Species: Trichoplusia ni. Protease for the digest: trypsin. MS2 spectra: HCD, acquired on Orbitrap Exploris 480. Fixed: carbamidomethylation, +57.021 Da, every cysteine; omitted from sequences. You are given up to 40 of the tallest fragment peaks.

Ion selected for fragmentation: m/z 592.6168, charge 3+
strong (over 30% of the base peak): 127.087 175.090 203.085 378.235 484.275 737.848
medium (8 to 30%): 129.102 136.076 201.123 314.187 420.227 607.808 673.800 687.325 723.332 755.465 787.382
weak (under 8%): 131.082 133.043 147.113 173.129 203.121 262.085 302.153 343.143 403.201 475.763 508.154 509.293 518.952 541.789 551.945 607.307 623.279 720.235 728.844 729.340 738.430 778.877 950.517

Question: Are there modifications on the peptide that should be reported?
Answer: No reportable modification.

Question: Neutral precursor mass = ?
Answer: A neutral mass of 1774.829 Da follows from (m/z − 1.00728) × 3.

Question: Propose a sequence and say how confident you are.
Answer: AMVTCMDPDAPRRQK
Confidence in the match: very high, 99%

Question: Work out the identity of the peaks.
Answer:
mz,ion
147.113,y1
755.465,y6
378.235,y6²⁺
484.275,y8²⁺
541.789,y9²⁺
607.307,y10²⁺
687.325,y11²⁺
737.848,y12²⁺
787.382,y13²⁺
203.085,b2
302.153,b3
403.201,b4
129.102,y1-H2O
738.430,y6-NH3
950.517,y8-NH3
475.763,y8-NH3²⁺
728.844,y12-H2O²⁺
729.340,y12-NH3²⁺
175.090,a2
173.129,internal VT-CO
201.123,internal VT
262.085,internal TC
508.154,internal TCMD
133.043,imm. C(cam)
607.808,y10²⁺ M+1

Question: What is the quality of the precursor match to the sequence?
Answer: The error is +0.5 ppm, given a calculated m/z of 592.6165.

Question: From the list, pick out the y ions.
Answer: y1, y6, y8, y9, y10, y11, y12 and y13.

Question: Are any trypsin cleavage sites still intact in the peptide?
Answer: 2, on the C-terminal side of R12 and R13.

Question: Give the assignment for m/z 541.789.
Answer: m/z: 541.789 | Ion: y9²⁺ | Description: the last 9 residues (DPDAPRRQK), charge 2+